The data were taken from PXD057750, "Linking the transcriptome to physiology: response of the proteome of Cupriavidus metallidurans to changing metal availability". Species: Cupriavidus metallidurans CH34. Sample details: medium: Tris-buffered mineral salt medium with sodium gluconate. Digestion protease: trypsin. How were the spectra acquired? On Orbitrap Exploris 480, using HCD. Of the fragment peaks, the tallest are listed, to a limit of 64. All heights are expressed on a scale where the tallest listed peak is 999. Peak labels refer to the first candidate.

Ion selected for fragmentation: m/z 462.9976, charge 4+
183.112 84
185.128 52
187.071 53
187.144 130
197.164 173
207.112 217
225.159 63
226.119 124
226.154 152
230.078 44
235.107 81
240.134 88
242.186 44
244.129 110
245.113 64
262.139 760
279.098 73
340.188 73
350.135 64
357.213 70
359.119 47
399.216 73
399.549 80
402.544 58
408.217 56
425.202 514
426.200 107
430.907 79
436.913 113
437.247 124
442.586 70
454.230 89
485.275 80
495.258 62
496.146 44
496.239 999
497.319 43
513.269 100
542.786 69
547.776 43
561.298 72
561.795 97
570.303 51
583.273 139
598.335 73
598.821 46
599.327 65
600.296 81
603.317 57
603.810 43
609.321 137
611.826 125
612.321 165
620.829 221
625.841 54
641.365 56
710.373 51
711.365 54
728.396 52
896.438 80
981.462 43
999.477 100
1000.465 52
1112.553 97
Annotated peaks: 262.139 y2+, 425.202 y3+, 496.239 y4+, 609.321 y5+, 710.373 y6+, 896.438 y8+, 561.298 y10++, 242.186 b2+, 357.213 b3+, 600.296 b5+, 728.396 b6+, 570.303 b10++, 620.829 b11++, 244.129 y2-H2O+, 245.113 y2-NH3+, 225.159 b2-NH3+, 340.188 b3-NH3+, 454.230 b4-NH3+, 583.273 b5-NH3+, 711.365 b6-NH3+, 561.795 b10-NH3++, 611.826 b11-H2O++, 612.321 b11-NH3++, 185.128 int. IA, 187.071 int. GE, 207.112 int. AY-CO, 226.154 int. KP, 230.078 int. DN, 235.107 int. AY, 279.098 int. YD, 350.135 int. AYD, 359.119 int. DNE, 513.269 int. PKGET
Leading candidate: KLDNEKPKGETIAYDK
Match confidence: 0.99
Alternative assignments: n/a
Modified residues: none
Elemental formula: C81H133N21O28
Calculated monoisotopic mass: 1847.9629 Da
Matched intensity: 68%
Species: Cupriavidus metallidurans
Residues whose order the peaks leave open: K1-L2, N4-E5, P7-K8, G9-E10, D15-K16